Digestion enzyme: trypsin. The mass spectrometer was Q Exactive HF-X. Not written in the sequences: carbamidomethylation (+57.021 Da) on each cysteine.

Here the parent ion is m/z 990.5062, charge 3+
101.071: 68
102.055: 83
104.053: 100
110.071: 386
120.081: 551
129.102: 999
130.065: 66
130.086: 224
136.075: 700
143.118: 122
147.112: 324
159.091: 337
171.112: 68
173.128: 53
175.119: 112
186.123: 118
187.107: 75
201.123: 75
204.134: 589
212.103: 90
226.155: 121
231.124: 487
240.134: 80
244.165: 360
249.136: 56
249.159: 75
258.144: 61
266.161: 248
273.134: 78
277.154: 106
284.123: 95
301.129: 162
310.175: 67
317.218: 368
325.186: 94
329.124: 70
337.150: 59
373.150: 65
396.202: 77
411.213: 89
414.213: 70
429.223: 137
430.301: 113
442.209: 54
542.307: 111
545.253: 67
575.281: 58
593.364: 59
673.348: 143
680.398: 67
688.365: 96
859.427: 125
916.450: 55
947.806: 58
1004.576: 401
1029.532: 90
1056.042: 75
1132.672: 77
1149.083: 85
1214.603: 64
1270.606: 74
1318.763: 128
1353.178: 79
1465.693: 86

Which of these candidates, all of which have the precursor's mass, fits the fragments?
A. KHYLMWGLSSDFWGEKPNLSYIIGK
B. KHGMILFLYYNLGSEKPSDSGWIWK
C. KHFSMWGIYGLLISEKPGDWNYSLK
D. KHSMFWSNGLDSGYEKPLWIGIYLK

Answer: A

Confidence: confident
Peak assignments: 102.055 immonium E, 104.053 immonium M, 110.071 immonium H, 120.081 immonium F, 129.102 y1-H2O, 130.086 y1-NH3, 136.075 immonium Y, 143.118 internal-GL-CO, 147.112 y1, 159.091 immonium W, 171.112 internal-GL, 173.128 internal-LS-CO, 186.123 y2-H2O, 187.107 y2-NH3, 201.123 internal-LS, 204.134 y2, 212.103 internal-PN, 226.155 internal-KP, 240.134 internal-EK-H2O, 249.136 b2-NH3, 249.159 internal-YL-CO, 258.144 internal-EK, 266.161 b2, 273.134 internal-HY-CO, 277.154 internal-YL, 301.129 internal-HY, 317.218 y3, 325.186 internal-PNL, 373.150 internal-WGE, 411.213 b3-H2O, 414.213 internal-HYL, 429.223 b3, 430.301 y4, 542.307 b4, 545.253 internal-HYLM, 575.281 internal-PNLSY, 593.364 y5, 673.348 b5, 680.398 y6, 688.365 internal-PNLSYI, 859.427 b6, 916.450 b7, 947.806 y24+++, 1004.576 y9, 1029.532 b8, 1056.042 y19++, 1132.672 y10, 1149.083 y20++, 1214.603 y21++, 1270.606 b21++, 1465.693 b12